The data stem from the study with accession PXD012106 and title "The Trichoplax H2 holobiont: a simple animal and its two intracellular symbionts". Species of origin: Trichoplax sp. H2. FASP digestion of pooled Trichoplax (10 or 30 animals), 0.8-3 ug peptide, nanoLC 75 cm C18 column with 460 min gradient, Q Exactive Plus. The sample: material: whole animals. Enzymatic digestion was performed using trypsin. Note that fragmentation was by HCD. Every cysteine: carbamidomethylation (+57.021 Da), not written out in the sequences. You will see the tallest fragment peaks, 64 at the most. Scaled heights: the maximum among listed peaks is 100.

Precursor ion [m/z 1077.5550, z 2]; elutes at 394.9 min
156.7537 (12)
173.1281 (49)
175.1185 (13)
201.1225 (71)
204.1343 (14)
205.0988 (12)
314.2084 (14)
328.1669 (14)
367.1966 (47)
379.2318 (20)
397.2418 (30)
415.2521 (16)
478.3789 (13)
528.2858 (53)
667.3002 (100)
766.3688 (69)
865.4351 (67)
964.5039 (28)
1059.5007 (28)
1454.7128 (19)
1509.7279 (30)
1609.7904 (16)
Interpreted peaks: 204.1343 [y2+]; 367.1966 [y3+]; 667.3002 [y6+]; 766.3688 [y7+]; 865.4351 [y8+]; 964.5039 [y9+]; 1509.7279 [y14+]; 201.1225 [b2+]; 314.2084 [b3+]; 415.2521 [b4+]; 397.2418 [b4-H2O+]; 528.2858 [b5-H2O+]; 1059.5007 [b10-H2O+]; 173.1281 [a2+]
Leading candidate: SILTMVDSETLVVVGNEYGK
Reliability: 99%
Mods: none; Error: +1.3 ppm; Intensity explained: 84%; Cleavages seen: 10 of 19; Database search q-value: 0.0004; Source protein: Uncharacterized protein (TRIADDRAFT_21132, B3RNY6); Protein positions: 171-190; Observed mass: 2153.095 Da; Stretches of unproven order: S1-I2, M5-V6, D7-L11, G15-E17, G19-K20